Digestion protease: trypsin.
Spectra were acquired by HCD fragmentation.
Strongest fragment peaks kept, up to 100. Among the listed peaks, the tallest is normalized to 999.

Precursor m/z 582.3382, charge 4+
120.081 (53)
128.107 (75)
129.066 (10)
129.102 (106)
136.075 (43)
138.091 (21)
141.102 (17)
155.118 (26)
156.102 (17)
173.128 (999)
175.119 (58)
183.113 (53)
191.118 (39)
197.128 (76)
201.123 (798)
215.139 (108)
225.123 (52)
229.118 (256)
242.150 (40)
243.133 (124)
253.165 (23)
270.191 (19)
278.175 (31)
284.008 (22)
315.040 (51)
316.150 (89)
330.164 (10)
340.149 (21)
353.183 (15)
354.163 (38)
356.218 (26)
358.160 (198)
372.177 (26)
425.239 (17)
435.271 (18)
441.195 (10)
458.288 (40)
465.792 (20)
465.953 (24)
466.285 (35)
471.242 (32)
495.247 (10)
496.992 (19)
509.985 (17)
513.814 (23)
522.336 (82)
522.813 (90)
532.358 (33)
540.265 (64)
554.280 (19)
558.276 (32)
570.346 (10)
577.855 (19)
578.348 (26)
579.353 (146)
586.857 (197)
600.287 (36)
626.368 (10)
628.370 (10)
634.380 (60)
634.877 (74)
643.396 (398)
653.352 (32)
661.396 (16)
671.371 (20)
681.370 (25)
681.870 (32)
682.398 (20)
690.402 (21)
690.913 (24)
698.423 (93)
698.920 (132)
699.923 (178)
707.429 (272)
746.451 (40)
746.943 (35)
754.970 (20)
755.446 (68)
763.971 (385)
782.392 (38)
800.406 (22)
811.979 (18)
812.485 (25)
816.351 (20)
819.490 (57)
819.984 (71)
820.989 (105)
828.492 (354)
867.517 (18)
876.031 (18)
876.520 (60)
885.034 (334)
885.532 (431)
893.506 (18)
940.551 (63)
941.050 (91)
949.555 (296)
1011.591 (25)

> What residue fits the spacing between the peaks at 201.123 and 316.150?
They sit 115.027 apart, and that matches aspartate (D) (residue mass 115.027).

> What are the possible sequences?
TVDLELELQIELLRETKRK, 99%

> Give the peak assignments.
m/z 129.102: y_1-H2O
m/z 173.128: a_2
m/z 183.113: b_2-H2O
m/z 201.123: b_2
m/z 215.139: internal LE-CO
m/z 225.123: internal LE-H2O
m/z 229.118: internal DL
m/z 242.150: internal LQ
m/z 243.133: internal LE
m/z 270.191: internal LR
m/z 316.150: b_3
m/z 340.149: internal DLE-H2O
m/z 354.163: internal ELE-H2O
m/z 356.218: internal LEL
m/z 358.160: internal DLE
m/z 372.177: internal ELE
m/z 465.792: y_7++
m/z 471.242: internal DLEL
m/z 522.336: y_8++
m/z 532.358: y_4
m/z 540.265: b_5-H2O
m/z 558.276: b_5
m/z 577.855: y_9-H2O++
m/z 578.348: y_9-NH3++
m/z 586.857: y_9++
m/z 643.396: y_10++
m/z 653.352: b_6-H2O
m/z 661.396: y_5
m/z 698.423: y_11-H2O++
m/z 698.920: y_11-NH3++
m/z 707.429: y_11++
m/z 754.970: y_12-H2O++
m/z 763.971: y_12++
m/z 782.392: b_7-H2O
m/z 800.406: b_7
m/z 819.490: y_13-H2O++
m/z 819.984: y_13-NH3++
m/z 828.492: y_13++
m/z 876.031: y_14-H2O++
m/z 876.520: y_14-NH3++
m/z 885.034: y_14++
m/z 885.532: y_14++ isotope
m/z 940.551: y_15-H2O++
m/z 941.050: y_15-NH3++
m/z 949.555: y_15++

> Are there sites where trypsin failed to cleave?
Missed cleavages: 3; C-terminal to R14, K17 and R18.

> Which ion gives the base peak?
m/z 173.128 is labelled a_2, which refers to the first 2 residues (TV), charge 1+, minus CO.

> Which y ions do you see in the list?
y4, y5, y7, y8, y9, y10, y11, y12, y13, y14 and y15.